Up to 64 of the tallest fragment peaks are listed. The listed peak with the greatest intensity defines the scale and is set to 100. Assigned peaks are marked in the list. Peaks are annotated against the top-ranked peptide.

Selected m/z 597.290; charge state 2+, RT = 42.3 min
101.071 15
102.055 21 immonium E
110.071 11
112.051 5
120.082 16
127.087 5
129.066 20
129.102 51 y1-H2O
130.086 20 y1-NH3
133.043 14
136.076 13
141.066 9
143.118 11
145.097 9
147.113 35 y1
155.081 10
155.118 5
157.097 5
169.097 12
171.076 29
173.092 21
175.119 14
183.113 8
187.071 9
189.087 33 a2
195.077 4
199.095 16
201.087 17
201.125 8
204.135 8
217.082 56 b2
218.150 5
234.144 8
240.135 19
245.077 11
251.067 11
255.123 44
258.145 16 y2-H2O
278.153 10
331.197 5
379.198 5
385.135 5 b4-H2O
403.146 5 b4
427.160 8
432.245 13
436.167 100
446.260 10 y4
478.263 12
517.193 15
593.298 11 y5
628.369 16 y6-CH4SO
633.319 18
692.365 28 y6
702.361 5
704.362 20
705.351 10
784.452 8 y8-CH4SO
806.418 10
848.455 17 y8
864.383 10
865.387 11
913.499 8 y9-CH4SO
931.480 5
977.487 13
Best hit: TDEGVVM(+15.99)AVEK
Confidence: 99%
Chemical formula: C49H84N12O20S
Intensity explained: 34%
Bond coverage: 7 of 10
Protein match: Proteasome subunit alpha type (D9Q98_004606, A0A9D4TQ86)
Taxon: Chlorella vulgaris
Neutral mass: 1192.565 Da
Stretches of unproven order: T1-D2, A8-E10

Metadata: The sample was sourced from Chlorella vulgaris. Protein digestion was performed with trypsin. The mass spectrometer used was Q Exactive, with HCD as the fragmentation method.